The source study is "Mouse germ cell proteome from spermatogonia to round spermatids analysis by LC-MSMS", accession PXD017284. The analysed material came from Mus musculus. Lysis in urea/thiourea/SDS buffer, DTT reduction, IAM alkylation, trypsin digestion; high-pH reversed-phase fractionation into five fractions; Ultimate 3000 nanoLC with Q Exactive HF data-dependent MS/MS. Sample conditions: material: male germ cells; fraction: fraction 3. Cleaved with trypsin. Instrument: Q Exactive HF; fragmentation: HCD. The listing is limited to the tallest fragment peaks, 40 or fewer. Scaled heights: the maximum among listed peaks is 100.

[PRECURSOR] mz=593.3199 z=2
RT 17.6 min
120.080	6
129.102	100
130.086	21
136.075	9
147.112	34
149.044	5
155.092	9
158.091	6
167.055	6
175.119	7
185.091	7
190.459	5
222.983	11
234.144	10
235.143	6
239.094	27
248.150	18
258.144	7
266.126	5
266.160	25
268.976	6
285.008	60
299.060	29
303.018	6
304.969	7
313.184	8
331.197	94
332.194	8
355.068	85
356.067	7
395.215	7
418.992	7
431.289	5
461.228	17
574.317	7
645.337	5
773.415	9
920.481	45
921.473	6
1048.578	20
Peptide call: HKFQALNAEK
Reliability: 99%
Mods: none; Calculated mass: 1184.6302 Da; Precursor error: -4.2 ppm; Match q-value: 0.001; Source protein: Serine/threonine-protein kinase ATR (Atr, Q9JKK8); Taxon: Mus musculus; Precursor neutral mass: 1184.625 Da; Order not fixed by the main ion series: Q4-A5, L6-E9
Matched peaks: immonium F = 120.080; y1-18 = 129.102; y1-17 = 130.086; y1 = 147.112; b2-18 = 248.150; y2-18 = 258.144; b2 = 266.160; internal QAL = 313.184; b3-18 = 395.215; y5 = 574.317; y7 = 773.415; y8 = 920.481; y9 = 1048.578